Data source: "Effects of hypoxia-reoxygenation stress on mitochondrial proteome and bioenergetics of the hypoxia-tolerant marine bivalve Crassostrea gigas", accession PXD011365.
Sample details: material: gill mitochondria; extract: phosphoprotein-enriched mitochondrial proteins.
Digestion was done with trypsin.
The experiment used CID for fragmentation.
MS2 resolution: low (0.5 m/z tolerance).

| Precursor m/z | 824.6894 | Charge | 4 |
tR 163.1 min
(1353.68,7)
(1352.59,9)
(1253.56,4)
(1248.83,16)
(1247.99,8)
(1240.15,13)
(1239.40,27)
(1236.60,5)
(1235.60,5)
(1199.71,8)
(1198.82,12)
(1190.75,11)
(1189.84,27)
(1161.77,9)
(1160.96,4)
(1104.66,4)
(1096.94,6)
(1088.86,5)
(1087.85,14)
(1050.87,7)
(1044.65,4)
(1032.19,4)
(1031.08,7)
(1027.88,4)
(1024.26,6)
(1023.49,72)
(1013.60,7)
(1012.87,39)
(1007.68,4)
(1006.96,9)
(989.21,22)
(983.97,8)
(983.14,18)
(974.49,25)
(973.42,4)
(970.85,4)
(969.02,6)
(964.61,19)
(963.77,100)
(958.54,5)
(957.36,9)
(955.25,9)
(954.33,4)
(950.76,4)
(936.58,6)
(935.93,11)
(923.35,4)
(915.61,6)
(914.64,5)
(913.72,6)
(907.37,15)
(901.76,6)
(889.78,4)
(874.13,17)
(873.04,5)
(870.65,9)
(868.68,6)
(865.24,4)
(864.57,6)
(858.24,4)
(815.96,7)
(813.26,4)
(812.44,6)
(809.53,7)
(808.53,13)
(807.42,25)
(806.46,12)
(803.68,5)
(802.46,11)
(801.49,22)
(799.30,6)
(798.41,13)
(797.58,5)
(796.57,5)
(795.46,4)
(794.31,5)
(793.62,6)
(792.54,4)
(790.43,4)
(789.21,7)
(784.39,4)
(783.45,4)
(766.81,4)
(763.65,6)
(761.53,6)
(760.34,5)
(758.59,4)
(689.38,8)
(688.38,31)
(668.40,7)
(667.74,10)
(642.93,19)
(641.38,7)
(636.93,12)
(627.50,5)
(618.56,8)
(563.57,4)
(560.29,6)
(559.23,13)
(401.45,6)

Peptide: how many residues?
Residue count: 29.

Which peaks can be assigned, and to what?
559.23: y5+, 688.38: y6+ +E, 801.49: y7+ +L, 957.36: y9+ +GV, 1104.66: y10+ +F, 963.77: y17++, 642.93: y17+++, 798.41: y21+++, 874.13: y23+++ +LN, 935.93: y25+++ +SV, 974.49: y26+++ +D, 1198.82: b21++, 989.21: b26+++, 783.45: y7-H2O+, 1352.59: b12-H2O+, 1189.84: b21-H2O++, 1239.40: b22-H2O++, 1012.87: b27+++ or y18++, 1023.49: y27+++ or b9-H2O+, 689.38: y6+ M+1, 802.46: y7+ M+1

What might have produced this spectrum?
EVFDSVLNHETVPLVVHYLFGVLENLANK - 0.99

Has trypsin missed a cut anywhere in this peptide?
No.

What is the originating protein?
Sema domain-containing protein (A0A8W8LTF4), residues 1657 to 1685; number of other genes with the same peptide: 1.

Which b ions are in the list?
b21 and b26.

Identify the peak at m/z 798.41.
mz=798.41; ion=y21+++; description=the last 21 residues (HETVPLVVHYLFGVLENLANK), charge 3+